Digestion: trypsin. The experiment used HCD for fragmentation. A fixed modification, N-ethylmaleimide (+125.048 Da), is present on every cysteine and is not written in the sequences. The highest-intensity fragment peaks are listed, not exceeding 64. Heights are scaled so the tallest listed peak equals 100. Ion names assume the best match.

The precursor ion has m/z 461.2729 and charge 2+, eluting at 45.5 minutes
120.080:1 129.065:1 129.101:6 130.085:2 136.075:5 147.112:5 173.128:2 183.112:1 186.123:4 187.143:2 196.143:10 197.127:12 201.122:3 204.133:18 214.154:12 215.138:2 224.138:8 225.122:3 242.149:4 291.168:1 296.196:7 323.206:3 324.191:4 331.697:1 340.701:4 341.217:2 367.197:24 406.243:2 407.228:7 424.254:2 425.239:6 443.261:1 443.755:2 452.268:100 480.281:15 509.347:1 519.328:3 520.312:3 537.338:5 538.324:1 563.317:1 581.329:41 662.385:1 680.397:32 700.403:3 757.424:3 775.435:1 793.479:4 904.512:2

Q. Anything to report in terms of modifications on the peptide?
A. Negative.

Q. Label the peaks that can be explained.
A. {"147.112": "y1", "204.133": "y2", "367.197": "y3", "480.281": "y4", "581.329": "y5", "291.168": "y5 2+", "680.397": "y6", "340.701": "y6 2+", "793.479": "y7", "242.149": "b2", "341.217": "b3", "775.435": "b7", "129.101": "y1-H2O", "130.085": "y1-NH3", "186.123": "y2-H2O", "563.317": "y5-H2O", "662.385": "y6-H2O", "331.697": "y6-H2O 2+", "224.138": "b2-H2O", "225.122": "b2-NH3", "323.206": "b3-H2O", "324.191": "b3-NH3", "424.254": "b4-H2O", "425.239": "b4-NH3", "537.338": "b5-H2O", "538.324": "b5-NH3", "700.403": "b6-H2O", "757.424": "b7-H2O", "214.154": "a2", "452.268": "prec-H2O 2+", "173.128": "int. VT-CO", "183.112": "int. VT-H2O", "187.143": "int. TL-CO", "197.127": "int. TL-H2O", "201.122": "int. VT", "215.138": "int. TL", "136.075": "immonium Y"}

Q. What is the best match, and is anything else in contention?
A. QLVTLYGK (99%)

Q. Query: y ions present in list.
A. y1, y2, y3, y4, y5, y6 and y7.

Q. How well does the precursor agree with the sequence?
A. Calculation gives m/z 461.2738, hence an error of -2.0 ppm.

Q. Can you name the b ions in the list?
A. b2, b3 and b7.

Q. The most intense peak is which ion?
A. That peak, m/z 452.268, is prec-H2O 2+: the whole peptide after loss of water.